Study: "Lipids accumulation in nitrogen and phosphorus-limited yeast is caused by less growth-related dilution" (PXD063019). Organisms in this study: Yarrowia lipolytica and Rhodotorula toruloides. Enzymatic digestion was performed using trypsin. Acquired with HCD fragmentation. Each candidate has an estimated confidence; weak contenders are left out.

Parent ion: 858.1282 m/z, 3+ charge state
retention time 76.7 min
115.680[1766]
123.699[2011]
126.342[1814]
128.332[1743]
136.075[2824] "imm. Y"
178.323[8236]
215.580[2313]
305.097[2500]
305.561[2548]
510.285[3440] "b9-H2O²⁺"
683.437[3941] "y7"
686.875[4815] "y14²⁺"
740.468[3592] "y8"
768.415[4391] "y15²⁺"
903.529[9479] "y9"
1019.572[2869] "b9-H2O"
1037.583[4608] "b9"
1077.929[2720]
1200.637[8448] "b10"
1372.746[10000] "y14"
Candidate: ERPNLVQVTYPTDGVYGGPLLGVK (about even, 60%)
Neutral mass: 2571.363 Da